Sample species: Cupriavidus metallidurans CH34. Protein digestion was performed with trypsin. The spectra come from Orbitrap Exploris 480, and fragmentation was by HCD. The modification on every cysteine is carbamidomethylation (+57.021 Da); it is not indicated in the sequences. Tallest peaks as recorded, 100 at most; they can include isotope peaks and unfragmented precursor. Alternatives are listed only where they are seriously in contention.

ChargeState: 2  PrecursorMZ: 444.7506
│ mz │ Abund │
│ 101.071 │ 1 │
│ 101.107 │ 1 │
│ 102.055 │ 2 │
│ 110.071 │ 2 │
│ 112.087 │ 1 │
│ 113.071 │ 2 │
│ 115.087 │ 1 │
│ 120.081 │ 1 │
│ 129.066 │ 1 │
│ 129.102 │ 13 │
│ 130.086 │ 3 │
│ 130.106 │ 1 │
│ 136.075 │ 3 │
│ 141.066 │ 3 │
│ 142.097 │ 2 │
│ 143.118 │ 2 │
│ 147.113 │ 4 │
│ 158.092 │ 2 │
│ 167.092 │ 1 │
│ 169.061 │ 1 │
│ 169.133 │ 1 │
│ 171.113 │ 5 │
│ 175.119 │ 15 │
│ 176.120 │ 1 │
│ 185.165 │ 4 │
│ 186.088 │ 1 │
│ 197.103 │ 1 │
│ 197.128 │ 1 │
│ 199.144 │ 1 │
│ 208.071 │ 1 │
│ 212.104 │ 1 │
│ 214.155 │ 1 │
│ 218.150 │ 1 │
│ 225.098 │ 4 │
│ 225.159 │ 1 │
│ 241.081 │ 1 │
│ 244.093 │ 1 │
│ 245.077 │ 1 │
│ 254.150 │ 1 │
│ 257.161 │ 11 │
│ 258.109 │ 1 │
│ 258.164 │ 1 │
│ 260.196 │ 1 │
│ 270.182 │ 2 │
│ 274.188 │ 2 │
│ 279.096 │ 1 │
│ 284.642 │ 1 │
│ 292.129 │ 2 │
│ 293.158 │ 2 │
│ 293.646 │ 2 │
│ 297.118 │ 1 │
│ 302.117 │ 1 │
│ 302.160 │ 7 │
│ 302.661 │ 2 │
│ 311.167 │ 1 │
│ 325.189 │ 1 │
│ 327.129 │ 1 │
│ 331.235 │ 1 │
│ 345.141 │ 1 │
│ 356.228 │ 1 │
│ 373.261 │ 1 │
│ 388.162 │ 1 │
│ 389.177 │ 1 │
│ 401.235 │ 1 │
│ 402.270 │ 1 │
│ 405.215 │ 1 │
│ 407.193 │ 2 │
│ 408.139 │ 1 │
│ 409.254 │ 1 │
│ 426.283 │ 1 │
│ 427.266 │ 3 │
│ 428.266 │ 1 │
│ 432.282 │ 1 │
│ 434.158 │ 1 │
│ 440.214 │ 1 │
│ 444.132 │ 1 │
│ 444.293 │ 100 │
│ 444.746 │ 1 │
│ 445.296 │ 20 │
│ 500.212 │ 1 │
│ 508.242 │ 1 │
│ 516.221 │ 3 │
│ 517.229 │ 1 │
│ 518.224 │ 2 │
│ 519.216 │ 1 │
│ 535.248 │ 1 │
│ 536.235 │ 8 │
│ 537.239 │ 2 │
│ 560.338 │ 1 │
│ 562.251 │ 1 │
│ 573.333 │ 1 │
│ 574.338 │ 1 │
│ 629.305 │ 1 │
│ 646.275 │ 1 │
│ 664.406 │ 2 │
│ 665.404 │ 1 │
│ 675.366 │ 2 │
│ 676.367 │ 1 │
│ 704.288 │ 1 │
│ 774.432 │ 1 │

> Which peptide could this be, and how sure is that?
SHYQLLK - 95%

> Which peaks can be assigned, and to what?
- 129.10: y1-18
- 147.11: y1
- 225.10: b2
- 516.22: b4
- 130.09: y1-17
- 136.08: imm. Y
- 110.07: imm. H
- 664.41: y5
- 101.07: imm. Q
- 401.24: y6^2
- 629.31: b5
- 517.23: b4 iso1
- 388.16: b3
- 197.10: a2
- 260.20: y2
- 130.11: y1-18 iso1
- 101.11: imm. K
- 665.40: y5 iso1
Another precursor seems to contribute: LVDQTLAK, charge 2, m/z 444.26; its peaks: y2 218.15, y3 331.24, y4 432.28, y5 560.34, y6 675.37, y7 774.43